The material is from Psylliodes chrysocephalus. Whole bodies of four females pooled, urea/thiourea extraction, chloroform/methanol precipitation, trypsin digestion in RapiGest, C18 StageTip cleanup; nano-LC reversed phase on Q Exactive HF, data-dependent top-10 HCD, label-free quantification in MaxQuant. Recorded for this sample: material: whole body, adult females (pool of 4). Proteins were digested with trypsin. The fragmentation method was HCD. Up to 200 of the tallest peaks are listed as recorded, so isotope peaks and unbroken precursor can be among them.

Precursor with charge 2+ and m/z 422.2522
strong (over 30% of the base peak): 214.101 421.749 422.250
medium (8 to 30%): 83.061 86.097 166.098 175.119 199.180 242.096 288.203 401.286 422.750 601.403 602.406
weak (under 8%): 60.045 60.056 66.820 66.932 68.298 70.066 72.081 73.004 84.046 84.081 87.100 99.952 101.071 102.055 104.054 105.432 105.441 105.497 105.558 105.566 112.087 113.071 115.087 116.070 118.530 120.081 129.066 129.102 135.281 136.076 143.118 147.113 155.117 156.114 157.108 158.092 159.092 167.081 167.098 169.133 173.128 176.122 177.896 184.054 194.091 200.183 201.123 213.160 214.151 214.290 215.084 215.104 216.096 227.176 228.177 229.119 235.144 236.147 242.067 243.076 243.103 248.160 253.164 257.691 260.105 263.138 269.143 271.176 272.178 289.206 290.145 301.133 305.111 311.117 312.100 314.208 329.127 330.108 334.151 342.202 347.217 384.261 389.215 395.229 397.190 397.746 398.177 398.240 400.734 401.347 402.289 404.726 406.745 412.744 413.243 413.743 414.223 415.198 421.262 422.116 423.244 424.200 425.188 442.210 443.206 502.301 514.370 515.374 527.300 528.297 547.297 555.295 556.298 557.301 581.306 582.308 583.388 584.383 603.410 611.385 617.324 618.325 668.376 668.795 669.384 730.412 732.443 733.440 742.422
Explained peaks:
175.119: y1 +R
290.145: y2 +D
389.215: y3 +V
502.301: y4 +I
617.324: y5 +D
730.412: y6 +L
227.176: b2 +LL
342.202: b3 +D
157.108: y1-H2O
158.092: y1-NH3
199.180: a2
314.208: a3
422.250: p^2+
72.081: Imm-V
86.097: Imm-L/I
112.087: Imm-R-NH3
87.100: Imm-L/I M+1
176.122: y1 M+1
200.183: a2 M+1
228.177: b2 M+1
422.750: p^2+ M+1
618.325: y5 M+1
Likeliest peptide: LLDIVDR (confidence 99%)
Modified residues: none; Formula: C37H66N10O12; Intensity explained: 30%; Bonds covered: 6 of 6; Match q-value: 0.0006; Protein match: Achaete scute target 1 (PSYICH_LOCUS4680, A0A9P0CJ58); Residues: 375-381; Species: Psylliodes chrysocephalus; Order taken from the database: none